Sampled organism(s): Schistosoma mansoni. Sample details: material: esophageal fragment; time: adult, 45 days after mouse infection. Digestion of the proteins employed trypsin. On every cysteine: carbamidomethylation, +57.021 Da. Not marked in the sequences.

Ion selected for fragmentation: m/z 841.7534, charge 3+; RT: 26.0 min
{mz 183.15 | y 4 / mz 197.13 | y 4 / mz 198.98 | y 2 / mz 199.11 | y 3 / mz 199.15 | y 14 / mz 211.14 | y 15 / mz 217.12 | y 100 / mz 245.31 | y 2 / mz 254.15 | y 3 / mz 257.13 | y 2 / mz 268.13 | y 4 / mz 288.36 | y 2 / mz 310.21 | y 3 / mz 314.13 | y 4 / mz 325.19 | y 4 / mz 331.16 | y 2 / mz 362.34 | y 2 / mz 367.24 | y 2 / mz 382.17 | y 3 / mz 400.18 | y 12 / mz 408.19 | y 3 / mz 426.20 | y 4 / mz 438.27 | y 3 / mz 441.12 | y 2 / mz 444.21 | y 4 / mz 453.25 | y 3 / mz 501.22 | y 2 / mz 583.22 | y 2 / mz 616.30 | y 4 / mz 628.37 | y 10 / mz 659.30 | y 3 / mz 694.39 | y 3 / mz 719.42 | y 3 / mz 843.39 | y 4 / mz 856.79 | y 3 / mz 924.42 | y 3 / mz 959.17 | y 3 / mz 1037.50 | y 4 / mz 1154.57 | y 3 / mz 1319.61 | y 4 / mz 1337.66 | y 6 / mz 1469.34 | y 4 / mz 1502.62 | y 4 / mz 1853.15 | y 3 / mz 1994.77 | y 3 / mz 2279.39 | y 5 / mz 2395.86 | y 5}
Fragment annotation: y2+ +PT at 217.12, y3+ +N at 331.16, y6+ +PST at 616.30, b2+ +IP at 211.14, b3+ +V at 310.21, b4+ +G at 367.24, b5+ +A at 438.27, b7+ +QQ at 694.39, b10+ +NND at 1037.50, y2-H2O+ at 199.11, y3-NH3+ at 314.13, y5-H2O+ at 501.22, a2+ at 183.15, internal PV at 197.13, internal PVG at 254.15, internal QQ at 257.13, internal PVGA at 325.19, internal PSTN at 400.18, internal PGSTT at 444.21, internal PVGAQ at 453.25
Best candidate: IPVGAQQNNDGNKKPGSTTPSTNPT - 90%
Molecular formula: C104H171N33O40 | Theoretical neutral mass: 2522.2361 Da | Error: +0.9 ppm | Matched intensity: 63% | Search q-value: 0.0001 | Precursor neutral mass: 2522.238 Da